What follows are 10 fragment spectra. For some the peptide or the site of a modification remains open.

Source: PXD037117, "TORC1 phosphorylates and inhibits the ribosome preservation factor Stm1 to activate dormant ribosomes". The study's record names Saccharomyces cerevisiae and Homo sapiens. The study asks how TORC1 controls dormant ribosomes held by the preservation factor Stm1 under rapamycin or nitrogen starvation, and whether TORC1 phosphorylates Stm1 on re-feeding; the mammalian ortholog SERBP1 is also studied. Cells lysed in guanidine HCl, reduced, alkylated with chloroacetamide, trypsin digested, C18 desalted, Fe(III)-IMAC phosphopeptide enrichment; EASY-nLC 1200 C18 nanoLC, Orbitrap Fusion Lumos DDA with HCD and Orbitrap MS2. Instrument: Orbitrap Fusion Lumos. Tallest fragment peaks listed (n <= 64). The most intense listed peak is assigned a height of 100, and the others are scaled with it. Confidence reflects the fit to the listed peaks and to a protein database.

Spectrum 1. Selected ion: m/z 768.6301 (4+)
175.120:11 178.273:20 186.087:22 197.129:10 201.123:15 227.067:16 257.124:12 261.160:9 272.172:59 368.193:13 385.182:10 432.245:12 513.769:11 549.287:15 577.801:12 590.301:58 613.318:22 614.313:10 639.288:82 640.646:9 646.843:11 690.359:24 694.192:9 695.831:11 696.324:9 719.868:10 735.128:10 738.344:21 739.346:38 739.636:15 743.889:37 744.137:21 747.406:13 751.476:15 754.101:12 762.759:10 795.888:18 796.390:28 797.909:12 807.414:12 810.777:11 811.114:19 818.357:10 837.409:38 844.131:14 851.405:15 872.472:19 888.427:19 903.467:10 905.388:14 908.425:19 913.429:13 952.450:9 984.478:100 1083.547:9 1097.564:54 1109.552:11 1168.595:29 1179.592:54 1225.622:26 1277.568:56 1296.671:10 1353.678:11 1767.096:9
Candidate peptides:
  AALETHDVFLAGAGQLSLPFQSHIES(ph)PR, 0.98
Modified residues: phosphorylation on S26
Error: -0.0 ppm
Matched intensity: 72%
Bond coverage: 16 of 27
Measured neutral mass: 3070.491 Da
Annotated peaks:
| m/z | ion |
|---|---|
| 175.120 | y1 |
| 272.172 | y2 |
| 818.357 | y6 |
| 905.388 | y7 |
| 1277.568 | y10 |
| 639.288 | y10^2+ |
| 695.831 | y11^2+ |
| 739.346 | y12^2+ |
| 795.888 | y13^2+ |
| 888.427 | y15^2+ |
| 952.450 | y17^2+ |
| 738.344 | b7 |
| 837.409 | b8 |
| 984.478 | b9 |
| 1097.564 | b10 |
| 549.287 | b10^2+ |
| 1168.595 | b11 |
| 1225.622 | b12 |
| 613.318 | b12^2+ |
| 1296.671 | b13 |
| 1353.678 | b14 |
| 797.909 | b16^2+ |
| 807.414 | y7-H3PO4 |
| 1179.592 | y10-H3PO4 |
| 590.301 | y10-H3PO4^2+ |
| 646.843 | y11-H3PO4^2+ |
| 690.359 | y12-H3PO4^2+ |
| 851.405 | y14-NH3^2+ |
| 903.467 | y17-H3PO4^2+ |
| 744.137 | precursor-H3PO4^4+ |
| 186.087 | internal GQ |
| 201.123 | internal LS |
| 257.124 | internal AGQ |
| 261.160 | internal FL |
| 696.324 | y11^2+ isotope |
| 796.390 | y13^2+ isotope |

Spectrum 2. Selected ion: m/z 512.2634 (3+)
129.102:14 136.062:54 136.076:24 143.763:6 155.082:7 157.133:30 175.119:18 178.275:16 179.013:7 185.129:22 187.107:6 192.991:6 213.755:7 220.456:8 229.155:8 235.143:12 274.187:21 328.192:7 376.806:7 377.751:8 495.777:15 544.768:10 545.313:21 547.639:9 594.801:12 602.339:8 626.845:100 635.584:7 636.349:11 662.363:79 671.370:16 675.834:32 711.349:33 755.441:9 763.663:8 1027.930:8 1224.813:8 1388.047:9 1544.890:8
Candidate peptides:
  IAYVYRAS(ph)KEVR, 0.99
Modified residues: phosphorylation on S8
Error: -1.4 ppm
Matched intensity: 59%
Bond coverage: 5 of 11
Measured neutral mass: 1533.768 Da
Annotated peaks:
| m/z | ion |
|---|---|
| 175.119 | y1 |
| 274.187 | y2 |
| 544.768 | y8^2+ |
| 675.834 | y10^2+ |
| 711.349 | y11^2+ |
| 185.129 | b2 |
| 495.777 | y8-H3PO4^2+ |
| 545.313 | y9-H3PO4^2+ |
| 626.845 | y10-H3PO4^2+ |
| 662.363 | y11-H3PO4^2+ |
| 157.133 | a2 |
| 136.076 | immonium Y |

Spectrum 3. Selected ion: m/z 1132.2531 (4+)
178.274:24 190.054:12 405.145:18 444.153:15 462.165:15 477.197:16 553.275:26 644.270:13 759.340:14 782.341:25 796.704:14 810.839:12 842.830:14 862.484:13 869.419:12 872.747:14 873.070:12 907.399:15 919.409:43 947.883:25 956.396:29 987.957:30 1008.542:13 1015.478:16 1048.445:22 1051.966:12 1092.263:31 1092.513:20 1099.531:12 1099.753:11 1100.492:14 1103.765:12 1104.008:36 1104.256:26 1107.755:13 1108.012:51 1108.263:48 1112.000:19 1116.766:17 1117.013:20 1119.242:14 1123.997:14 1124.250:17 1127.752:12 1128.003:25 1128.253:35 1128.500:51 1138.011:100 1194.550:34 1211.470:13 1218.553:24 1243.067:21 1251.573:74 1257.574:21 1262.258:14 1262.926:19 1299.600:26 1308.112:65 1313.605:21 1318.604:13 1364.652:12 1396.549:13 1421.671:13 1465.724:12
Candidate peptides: not identified
Measured neutral mass: 4524.983 Da

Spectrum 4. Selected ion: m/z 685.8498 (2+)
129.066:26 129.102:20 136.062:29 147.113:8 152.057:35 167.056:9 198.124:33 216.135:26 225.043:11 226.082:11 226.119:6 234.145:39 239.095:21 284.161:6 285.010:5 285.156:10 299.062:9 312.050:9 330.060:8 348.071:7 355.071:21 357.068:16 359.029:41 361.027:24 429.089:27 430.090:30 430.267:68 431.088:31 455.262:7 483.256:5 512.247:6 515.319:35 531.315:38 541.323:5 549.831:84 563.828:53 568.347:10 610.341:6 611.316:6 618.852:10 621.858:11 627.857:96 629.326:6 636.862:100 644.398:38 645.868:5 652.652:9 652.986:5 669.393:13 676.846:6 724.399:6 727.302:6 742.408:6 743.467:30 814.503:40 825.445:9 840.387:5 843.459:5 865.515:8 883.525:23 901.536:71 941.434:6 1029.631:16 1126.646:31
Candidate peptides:
  SSS(ph)KSAVITPVSK, 0.50
  S(ph)SSKSAVITPVSK, 0.25
  SS(ph)SKSAVITPVSK, 0.20
Localization is not certain.
Measured neutral mass: 1369.685 Da
Annotated peaks for the first candidate:
| m/z | ion |
|---|---|
| 147.113 | y1 |
| 234.145 | y2 |
| 430.267 | y4 |
| 531.315 | y5 |
| 644.398 | y6 |
| 743.467 | y7 |
| 814.503 | y8 |
| 901.536 | y9 |
| 1029.631 | y10 |
| 515.319 | y10^2+ |
| 727.302 | b7 |
| 840.387 | b8 |
| 941.434 | b9 |
| 129.102 | y1-H2O |
| 216.135 | y2-H2O |
| 883.525 | y9-H2O |
| 549.831 | y11-H3PO4^2+ |
| 629.326 | b7-H3PO4 |
| 742.408 | b8-H3PO4 |
| 843.459 | b9-H3PO4 |
| 636.862 | precursor-H3PO4^2+ |
| 676.846 | precursor-H2O^2+ |
| 284.161 | internal PVS |

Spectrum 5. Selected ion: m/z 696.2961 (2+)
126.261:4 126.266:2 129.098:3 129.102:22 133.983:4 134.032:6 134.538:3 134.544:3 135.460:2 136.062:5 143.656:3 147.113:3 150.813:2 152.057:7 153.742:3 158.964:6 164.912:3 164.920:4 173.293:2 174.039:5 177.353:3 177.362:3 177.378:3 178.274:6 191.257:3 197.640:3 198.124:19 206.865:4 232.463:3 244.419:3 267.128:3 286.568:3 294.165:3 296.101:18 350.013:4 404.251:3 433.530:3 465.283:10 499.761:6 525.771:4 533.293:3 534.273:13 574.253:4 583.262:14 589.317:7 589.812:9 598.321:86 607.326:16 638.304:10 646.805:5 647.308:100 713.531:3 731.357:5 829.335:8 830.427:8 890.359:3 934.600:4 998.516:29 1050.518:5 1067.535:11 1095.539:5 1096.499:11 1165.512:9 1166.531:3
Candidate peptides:
  KS(ph)PAVS(ph)EEKEK, 0.99
Modified residues: phosphorylation on S2 and phosphorylation on S6
Error: -0.4 ppm
Matched intensity: 49%
Bond coverage: 5 of 10
Measured neutral mass: 1390.578 Da
Annotated peaks:
| m/z | ion |
|---|---|
| 147.113 | y1 |
| 404.251 | y3 |
| 533.293 | y4 |
| 829.335 | y6 |
| 1096.499 | y9 |
| 296.101 | b2 |
| 129.102 | y1-H2O |
| 731.357 | y6-H3PO4 |
| 830.427 | y7-H3PO4 |
| 998.516 | y9-H3PO4 |
| 499.761 | y9-H3PO4^2+ |
| 1165.512 | y10-H3PO4 |
| 583.262 | y10-H3PO4^2+ |
| 198.124 | b2-H3PO4 |
| 465.283 | b5-H3PO4 |
| 890.359 | b8-H3PO4 |
| 574.253 | b10-H3PO4^2+ |
| 647.308 | precursor-H3PO4^2+ |
| 1166.531 | y10-H3PO4 isotope |

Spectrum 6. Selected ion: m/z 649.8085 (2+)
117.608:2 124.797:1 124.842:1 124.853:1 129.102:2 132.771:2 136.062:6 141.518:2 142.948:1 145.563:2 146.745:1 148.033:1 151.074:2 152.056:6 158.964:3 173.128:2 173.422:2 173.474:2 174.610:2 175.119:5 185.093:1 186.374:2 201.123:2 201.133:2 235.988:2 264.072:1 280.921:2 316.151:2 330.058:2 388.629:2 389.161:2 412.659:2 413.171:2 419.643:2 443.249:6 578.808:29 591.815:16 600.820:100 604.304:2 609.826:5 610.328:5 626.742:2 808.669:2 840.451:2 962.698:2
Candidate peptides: unidentified
Measured neutral mass: 1297.602 Da

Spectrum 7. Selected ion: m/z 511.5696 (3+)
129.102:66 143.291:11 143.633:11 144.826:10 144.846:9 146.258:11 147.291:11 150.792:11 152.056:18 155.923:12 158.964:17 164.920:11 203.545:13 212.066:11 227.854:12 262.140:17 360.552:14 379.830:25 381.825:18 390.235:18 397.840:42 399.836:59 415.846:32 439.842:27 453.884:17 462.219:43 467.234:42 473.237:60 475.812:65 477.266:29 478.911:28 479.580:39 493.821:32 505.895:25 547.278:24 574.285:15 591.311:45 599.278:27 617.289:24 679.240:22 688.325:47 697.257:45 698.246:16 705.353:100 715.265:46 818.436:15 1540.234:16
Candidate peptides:
  KGS(ph)SSTSLNNSKDK, 0.55
  KGSS(ph)STSLNNSKDK, 0.30
  KGSSS(ph)TSLNNSKDK, 0.10
Localization is not certain.
Measured neutral mass: 1531.687 Da
Annotated peaks for the first candidate:
| m/z | ion |
|---|---|
| 262.140 | y2 |
| 390.235 | y3 |
| 477.266 | y4 |
| 591.311 | y5 |
| 705.353 | y6 |
| 818.436 | y7 |
| 547.278 | y10^2+ |
| 715.265 | b7 |
| 129.102 | y1-H2O |
| 574.285 | y5-NH3 |
| 688.325 | y6-NH3 |
| 212.066 | b4-NH3^2+ |
| 617.289 | b7-H3PO4 |
| 697.257 | b7-H2O |
| 698.246 | b7-NH3 |
| 478.911 | precursor-H3PO4^3+ |
| 505.895 | precursor-NH3^3+ |

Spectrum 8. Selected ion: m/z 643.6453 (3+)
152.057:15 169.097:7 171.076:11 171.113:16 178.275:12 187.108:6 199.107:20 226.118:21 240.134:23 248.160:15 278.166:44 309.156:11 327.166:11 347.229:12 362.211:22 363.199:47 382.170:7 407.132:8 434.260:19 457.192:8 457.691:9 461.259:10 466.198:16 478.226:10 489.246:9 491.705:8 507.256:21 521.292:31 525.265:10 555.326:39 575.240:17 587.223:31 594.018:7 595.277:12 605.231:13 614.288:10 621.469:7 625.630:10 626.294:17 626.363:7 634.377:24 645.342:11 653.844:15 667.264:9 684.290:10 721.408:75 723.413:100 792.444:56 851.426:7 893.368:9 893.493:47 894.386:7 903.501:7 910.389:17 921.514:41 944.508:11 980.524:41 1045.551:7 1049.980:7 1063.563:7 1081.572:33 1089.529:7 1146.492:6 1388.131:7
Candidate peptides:
  EKS(ph)PTPQTSTASLSSVTK, 0.95
Modified residues: phosphorylation on S3
Error: +0.1 ppm
Matched intensity: 39%
Bond coverage: 11 of 17
Measured neutral mass: 1927.914 Da
Annotated peaks:
| m/z | ion |
|---|---|
| 248.160 | y2 |
| 347.229 | y3 |
| 434.260 | y4 |
| 521.292 | y5 |
| 634.377 | y6 |
| 721.408 | y7 |
| 792.444 | y8 |
| 893.493 | y9 |
| 980.524 | y10 |
| 1081.572 | y11 |
| 653.844 | y13^2+ |
| 1063.563 | y11-H2O |
| 240.134 | b2-H2O |
| 327.166 | b3-H3PO4 |
| 407.132 | b3-H2O |
| 525.265 | b5-H3PO4 |
| 605.231 | b5-H2O |
| 851.426 | b8-H3PO4 |
| 466.198 | b8-H2O^2+ |

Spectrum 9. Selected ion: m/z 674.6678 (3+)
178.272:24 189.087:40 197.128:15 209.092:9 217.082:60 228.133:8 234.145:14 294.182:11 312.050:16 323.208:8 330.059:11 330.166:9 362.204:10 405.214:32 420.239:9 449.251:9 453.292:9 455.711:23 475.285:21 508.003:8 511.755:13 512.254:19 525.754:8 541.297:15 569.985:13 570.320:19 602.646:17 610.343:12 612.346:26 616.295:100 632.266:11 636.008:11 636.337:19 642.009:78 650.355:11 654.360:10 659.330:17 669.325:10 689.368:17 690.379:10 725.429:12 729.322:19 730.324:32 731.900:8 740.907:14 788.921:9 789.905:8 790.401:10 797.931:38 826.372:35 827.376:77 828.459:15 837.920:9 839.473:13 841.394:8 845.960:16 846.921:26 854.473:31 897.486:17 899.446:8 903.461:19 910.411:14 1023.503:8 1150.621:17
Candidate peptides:
  SEINTTKS(ph)LENLHLQSK, 0.80
  SEINTT(ph)KSLENLHLQSK, 0.15
Localization is not certain.
Measured neutral mass: 2020.982 Da
Annotated peaks for the first candidate:
| m/z | ion |
|---|---|
| 234.145 | y2 |
| 362.204 | y3 |
| 475.285 | y4 |
| 612.346 | y5 |
| 725.429 | y6 |
| 839.473 | y7 |
| 420.239 | y7^2+ |
| 789.905 | y13^2+ |
| 846.921 | y14^2+ |
| 903.461 | y15^2+ |
| 602.646 | y15^3+ |
| 217.082 | b2 |
| 330.166 | b3 |
| 1150.621 | y10-H3PO4 |
| 616.295 | y10-NH3^2+ |
| 690.379 | y12-H3PO4^2+ |
| 740.907 | y13-H3PO4^2+ |
| 797.931 | y14-H3PO4^2+ |
| 837.920 | y14-H2O^2+ |
| 854.473 | y15-H3PO4^2+ |
| 189.087 | a2 |
| 642.009 | precursor-H3PO4^3+ |
| 228.133 | internal IN |
| 790.401 | y13^2+ isotope |

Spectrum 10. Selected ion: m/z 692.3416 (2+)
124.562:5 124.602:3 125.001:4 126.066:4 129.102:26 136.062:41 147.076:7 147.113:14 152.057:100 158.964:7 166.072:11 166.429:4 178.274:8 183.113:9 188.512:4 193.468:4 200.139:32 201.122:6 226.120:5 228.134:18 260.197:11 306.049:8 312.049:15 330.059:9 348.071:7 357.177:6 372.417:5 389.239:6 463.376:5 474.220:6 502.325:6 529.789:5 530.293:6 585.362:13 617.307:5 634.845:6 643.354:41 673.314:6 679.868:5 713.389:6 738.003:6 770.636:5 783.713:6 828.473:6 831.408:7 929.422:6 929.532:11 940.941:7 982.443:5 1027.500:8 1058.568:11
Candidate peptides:
  NLETDKT(ph)LELK, 0.95
Modified residues: phosphorylation on T7
Error: -0.6 ppm
Matched intensity: 39%
Bond coverage: 6 of 10
Measured neutral mass: 1382.669 Da
Annotated peaks:
| m/z | ion |
|---|---|
| 147.113 | y1 |
| 260.197 | y2 |
| 389.239 | y3 |
| 502.325 | y4 |
| 1027.500 | y8 |
| 228.134 | b2 |
| 357.177 | b3 |
| 129.102 | y1-H2O |
| 585.362 | y5-H3PO4 |
| 929.532 | y8-H3PO4 |
| 1058.568 | y9-H3PO4 |
| 529.789 | y9-H3PO4^2+ |
| 200.139 | a2 |
| 643.354 | precursor-H3PO4^2+ |
| 474.220 | internal ETDK |
| 530.293 | y9-H3PO4^2+ isotope |